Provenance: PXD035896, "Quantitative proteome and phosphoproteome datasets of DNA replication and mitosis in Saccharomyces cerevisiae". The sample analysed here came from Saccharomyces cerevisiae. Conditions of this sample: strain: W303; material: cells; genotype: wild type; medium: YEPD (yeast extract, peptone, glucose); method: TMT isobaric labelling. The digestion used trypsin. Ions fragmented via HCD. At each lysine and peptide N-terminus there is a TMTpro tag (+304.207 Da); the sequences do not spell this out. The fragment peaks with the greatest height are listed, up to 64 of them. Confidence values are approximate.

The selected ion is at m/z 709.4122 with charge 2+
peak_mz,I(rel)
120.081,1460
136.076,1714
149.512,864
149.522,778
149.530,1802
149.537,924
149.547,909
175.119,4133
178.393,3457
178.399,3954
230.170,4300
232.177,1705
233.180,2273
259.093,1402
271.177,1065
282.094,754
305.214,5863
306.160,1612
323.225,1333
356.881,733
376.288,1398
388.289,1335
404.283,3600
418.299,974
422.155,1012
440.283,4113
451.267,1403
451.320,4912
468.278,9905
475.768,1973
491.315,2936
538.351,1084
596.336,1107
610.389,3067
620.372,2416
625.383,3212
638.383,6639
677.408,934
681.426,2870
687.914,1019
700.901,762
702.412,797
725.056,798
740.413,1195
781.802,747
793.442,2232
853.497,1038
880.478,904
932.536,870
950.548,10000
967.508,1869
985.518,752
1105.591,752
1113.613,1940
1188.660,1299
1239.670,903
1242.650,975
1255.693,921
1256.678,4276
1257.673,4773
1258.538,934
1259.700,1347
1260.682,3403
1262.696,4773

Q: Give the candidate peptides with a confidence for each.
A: YPLDSSK
Confidence: very strong

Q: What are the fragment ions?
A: 136.076 Imm-Y | 305.214 tag ion | 440.283 a1 | 451.320 y1 | 468.278 b1 | 538.351 y2 | 625.383 y3 | 700.901 precursor-NH3²⁺ | 740.413 y4 | 793.442 b4 | 853.497 y5 | 880.478 b5 | 932.536 y6-H2O | 950.548 y6 | 967.508 b6

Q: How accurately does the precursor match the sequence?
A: The theoretical m/z is 709.4128, which gives an error of -0.8 ppm.

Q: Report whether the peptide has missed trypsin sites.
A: Missed cleavages: none.